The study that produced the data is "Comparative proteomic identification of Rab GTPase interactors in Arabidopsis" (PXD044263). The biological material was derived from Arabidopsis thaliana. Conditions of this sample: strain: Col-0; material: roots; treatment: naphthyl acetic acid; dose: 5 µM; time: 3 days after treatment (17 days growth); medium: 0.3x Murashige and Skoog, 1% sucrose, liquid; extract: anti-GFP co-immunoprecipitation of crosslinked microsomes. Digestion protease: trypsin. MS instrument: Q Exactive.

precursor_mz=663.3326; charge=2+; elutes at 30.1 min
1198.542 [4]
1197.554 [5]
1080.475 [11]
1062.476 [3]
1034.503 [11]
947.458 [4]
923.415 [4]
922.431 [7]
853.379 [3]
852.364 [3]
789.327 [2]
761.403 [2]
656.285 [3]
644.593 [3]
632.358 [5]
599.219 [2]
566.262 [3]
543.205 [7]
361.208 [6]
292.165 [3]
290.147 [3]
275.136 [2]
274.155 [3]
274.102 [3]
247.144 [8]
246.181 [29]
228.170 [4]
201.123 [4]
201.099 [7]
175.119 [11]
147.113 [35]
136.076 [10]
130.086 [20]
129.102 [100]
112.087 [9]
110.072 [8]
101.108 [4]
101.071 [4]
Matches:
#1 KYSGEEGTIDVK (0.99)
Formula: C57H92N14O22 | Matched intensity: 74% | Bonds covered: 9 of 11 | Precursor neutral mass: 1324.651 Da | Stretches of unproven order: G4-E5, G7-T8
Ion assignments: 101.108 (a1) | 129.102 (y1-H2O) | 130.086 (y1-NH3) | 136.076 (imm(Y)) | 147.113 (y1) | 228.170 (y2-H2O) | 246.181 (y2) | 274.102 (SGE internal) | 274.155 (b2-H2O) | 275.136 (b2-NH3) | 292.165 (b2) | 361.208 (y3) | 632.358 (y6) | 761.403 (y7) | 852.364 (b8) | 947.458 (y9) | 1034.503 (y10) | 1062.476 (b10-H2O) | 1080.475 (b10) | 1197.554 (y11)